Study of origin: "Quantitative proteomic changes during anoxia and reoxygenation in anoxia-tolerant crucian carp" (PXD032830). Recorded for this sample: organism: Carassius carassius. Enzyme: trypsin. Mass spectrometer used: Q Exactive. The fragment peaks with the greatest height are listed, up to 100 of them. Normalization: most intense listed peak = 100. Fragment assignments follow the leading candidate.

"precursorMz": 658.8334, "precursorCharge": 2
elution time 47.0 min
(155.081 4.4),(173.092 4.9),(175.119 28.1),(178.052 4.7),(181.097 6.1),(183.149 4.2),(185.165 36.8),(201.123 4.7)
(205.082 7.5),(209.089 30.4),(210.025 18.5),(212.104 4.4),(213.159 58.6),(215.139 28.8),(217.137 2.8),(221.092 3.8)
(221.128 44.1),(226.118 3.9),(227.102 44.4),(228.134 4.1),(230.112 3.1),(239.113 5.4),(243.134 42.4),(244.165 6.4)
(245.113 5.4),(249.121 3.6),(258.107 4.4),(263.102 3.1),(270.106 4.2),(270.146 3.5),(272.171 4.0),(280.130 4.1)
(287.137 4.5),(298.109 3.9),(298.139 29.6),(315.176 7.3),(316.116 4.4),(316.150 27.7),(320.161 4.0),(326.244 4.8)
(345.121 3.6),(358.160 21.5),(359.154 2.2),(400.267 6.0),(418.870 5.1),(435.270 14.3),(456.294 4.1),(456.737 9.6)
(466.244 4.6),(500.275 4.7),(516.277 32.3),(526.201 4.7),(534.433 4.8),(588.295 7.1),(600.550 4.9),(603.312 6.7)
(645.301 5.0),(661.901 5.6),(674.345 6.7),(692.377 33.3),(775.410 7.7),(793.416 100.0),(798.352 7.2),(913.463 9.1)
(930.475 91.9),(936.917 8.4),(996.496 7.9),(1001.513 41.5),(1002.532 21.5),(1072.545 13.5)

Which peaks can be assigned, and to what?
175.119 = y1 | 435.270 = y3 | 692.377 = y5 | 793.416 = y6 | 930.475 = y7 | 1001.513 = y8 | 1072.545 = y9 | 245.113 = b2 | 316.150 = b3 | 775.410 = y6-18 | 913.463 = y7-17 | 456.737 = y7-18(2+) | 227.102 = b2-18 | 298.139 = b3-18 | 155.081 = int TA-18 | 173.092 = int TA | 212.104 = int TQ-18 | 215.139 = int EL-28 | 230.112 = int TQ | 239.113 = int HT | 243.134 = int EL | 258.107 = int QE | 359.154 = int TQE

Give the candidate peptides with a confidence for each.
1. [Acetyl]-TTAAHTQELFR: secure

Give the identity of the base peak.
m/z 793.416 corresponds to y6, i.e. the last 6 residues (TQELFR), charge 1+.

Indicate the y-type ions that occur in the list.
y1, y3, y5, y6, y7, y8 and y9.